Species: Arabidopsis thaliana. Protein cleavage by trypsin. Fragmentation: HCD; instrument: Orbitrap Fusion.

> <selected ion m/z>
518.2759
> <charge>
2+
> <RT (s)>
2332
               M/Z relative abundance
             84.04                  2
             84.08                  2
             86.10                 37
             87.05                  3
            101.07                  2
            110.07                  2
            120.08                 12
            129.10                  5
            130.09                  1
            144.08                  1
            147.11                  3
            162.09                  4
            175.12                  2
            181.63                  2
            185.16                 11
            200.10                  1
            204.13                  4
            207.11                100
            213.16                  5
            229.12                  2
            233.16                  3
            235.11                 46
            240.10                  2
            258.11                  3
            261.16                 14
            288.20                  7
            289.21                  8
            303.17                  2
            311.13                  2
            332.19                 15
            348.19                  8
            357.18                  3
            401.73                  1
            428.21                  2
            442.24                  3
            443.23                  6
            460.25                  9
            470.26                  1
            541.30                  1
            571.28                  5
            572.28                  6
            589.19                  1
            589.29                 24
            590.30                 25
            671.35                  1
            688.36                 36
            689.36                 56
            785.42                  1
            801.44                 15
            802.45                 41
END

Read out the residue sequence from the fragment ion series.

The uncharged mass of the precursor at m/z 518.2759 (2+) is 1034.537 Da.

We read the y series from the C-terminus, starting from water plus a proton (19.018):
y1 147.11: +128.09 = K
y2 204.13: +57.02 = G
y3 261.16: +57.03 = G
y4 332.19: +71.03 = A
y5 460.25: +128.06 = Q
y6 589.29: +129.04 = E
y7 688.36: +99.07 = V
y8 801.44: +113.08 = L/I
MH+ exceeds the last y ion by 234.10, corresponding to a gap consistent with A + Y, or F + S, or H + P

b ladder, starting at 1.007 for a proton, read from the N-terminus:
b2 235.11: +234.10 = a gap consistent with A + Y, or F + S, or H + P
b3 348.19: +113.08 = L/I

These singly charged ions give only part of the sequence: (234.10 Da)LVEQAGGK. Mass does not tell L from I, so L stands for either.

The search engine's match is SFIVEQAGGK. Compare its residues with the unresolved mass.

- SF: calculated 234.100, observed 234.10
Total: 1034.540 Da calculated, 1034.537 Da from the precursor.

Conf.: firm
Ions assigned:
  147.11 y1
  204.13 y2
  261.16 y3
  332.19 y4
  460.25 y5
  589.29 y6
  688.36 y7
  801.44 y8
  235.11 b2
  348.19 b3
  129.10 y1-H2O
  130.09 y1-NH3
  443.23 y5-NH3
  571.28 y6-H2O
  207.11 a2
  185.16 int IV-CO
  200.10 int QA
  213.16 int IV
  229.12 int VE
  240.10 int EQ-H2O
  258.11 int EQ
  357.18 int VEQ
  428.21 int VEQA
  470.26 int IVEQ
  84.04 imm E-H2O
  84.08 imm K-NH3
  86.10 imm L/I
  101.07 imm Q
  120.08 imm F